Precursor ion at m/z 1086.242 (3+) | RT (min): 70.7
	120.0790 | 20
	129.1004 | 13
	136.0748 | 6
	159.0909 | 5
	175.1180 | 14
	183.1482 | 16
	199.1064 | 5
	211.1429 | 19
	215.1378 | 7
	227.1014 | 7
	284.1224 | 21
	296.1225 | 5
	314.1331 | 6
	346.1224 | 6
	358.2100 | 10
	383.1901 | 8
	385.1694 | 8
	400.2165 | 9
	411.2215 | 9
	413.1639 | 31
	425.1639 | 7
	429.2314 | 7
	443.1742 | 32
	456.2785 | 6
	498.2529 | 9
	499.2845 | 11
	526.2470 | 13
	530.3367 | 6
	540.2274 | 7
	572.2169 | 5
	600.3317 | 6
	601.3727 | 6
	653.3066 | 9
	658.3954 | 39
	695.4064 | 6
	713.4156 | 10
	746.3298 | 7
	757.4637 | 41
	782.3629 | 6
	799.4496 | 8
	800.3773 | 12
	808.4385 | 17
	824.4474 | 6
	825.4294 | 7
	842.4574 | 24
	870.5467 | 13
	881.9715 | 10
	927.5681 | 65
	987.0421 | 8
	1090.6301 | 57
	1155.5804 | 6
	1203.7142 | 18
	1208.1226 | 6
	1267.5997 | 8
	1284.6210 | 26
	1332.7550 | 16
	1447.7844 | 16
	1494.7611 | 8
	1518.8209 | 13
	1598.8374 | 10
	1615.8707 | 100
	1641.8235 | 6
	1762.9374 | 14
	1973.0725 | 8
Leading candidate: [+43.0058]-KLDVTIEPSEEPLFPADELYGIVGANLKR
Est. probability: 99%
Also possible: n/a
Mods: carbamylation on the N-terminus | Chemical formula: C147H234N36O47 | Share of listed intensity explained: 90% | Bond coverage: 21 of 28 | Protein: Methylcrotonoyl-CoA carboxylase beta chain, mitochondrial (MCCC2, Q9HCC0) | Protein positions: 299-327 | Observed mass: 3255.704 Da | Order not shown by the fragments: K1-D3, P8-E10, P12-L13, N26-K28
Identified fragments:
	120.0790 | 20 F immonium
	129.1004 | 13 unknown
	136.0748 | 6 Y immonium
	159.0909 | 5 unknown
	175.1180 | 14 y1+
	183.1482 | 16 int(PL-CO)
	199.1064 | 5 int(EP-CO)
	211.1429 | 19 int(PL)
	215.1378 | 7 int(TI)
	227.1014 | 7 int(EP)
	284.1224 | 21 int(PAD)
	296.1225 | 5 int(EPS-H2O)
	314.1331 | 6 int(EPS)
	346.1224 | 6 int(SEE)
	358.2100 | 10 int(PLF)
	383.1901 | 8 b3-NH3+
	385.1694 | 8 unknown
	400.2165 | 9 b3+
	411.2215 | 9 unknown
	413.1639 | 31 int(PADE)
	425.1639 | 7 unknown
	429.2314 | 7 int(LDVT)
	443.1742 | 32 int(EPSE)
	456.2785 | 6 unknown
	498.2529 | 9 unknown
	499.2845 | 11 b4+
	526.2470 | 13 int(PADEL)
	530.3367 | 6 y4+
	540.2274 | 7 int(PSEEP)
	572.2169 | 5 unknown
	600.3317 | 6 b5+
	601.3727 | 6 y5+
	653.3066 | 9 int(PSEEPL)
	658.3954 | 39 y6+
	695.4064 | 6 b6-H2O+
	713.4156 | 10 b6+
	746.3298 | 7 unknown
	757.4637 | 41 y7+
	782.3629 | 6 unknown
	799.4496 | 8 unknown
	800.3773 | 12 unknown
	808.4385 | 17 y15++
	824.4474 | 6 b7-H2O+
	825.4294 | 7 b7-NH3+
	842.4574 | 24 b7+
	870.5467 | 13 y8+
	881.9715 | 10 y16++
	927.5681 | 65 y9+
	987.0421 | 8 y18++
	1090.6301 | 57 y10+
	1155.5804 | 6 b10+
	1203.7142 | 18 y11+
	1208.1226 | 6 y22++
	1267.5997 | 8 b11-NH3+
	1284.6210 | 26 b11+
	1332.7550 | 16 y12+
	1447.7844 | 16 y13+
	1494.7611 | 8 b13+
	1518.8209 | 13 y14+
	1598.8374 | 10 y15-NH3+
	1615.8707 | 100 y15+
	1641.8235 | 6 b14+
	1762.9374 | 14 y16+
	1973.0725 | 8 y18+

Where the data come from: Species sampled: Homo sapiens. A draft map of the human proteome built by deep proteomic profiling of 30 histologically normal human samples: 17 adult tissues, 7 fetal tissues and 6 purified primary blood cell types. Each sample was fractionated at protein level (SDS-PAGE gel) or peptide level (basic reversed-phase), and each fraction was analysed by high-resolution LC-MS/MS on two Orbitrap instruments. Experimental condition: clinical group: histologically normal; time: fetal; material: testis; extract: basic reversed-phase peptide fractionation; method: basic reversed-phase fractionation, LTQ Orbitrap Elite; fraction: 24. Digestion protease: trypsin. Peptides were fragmented with HCD.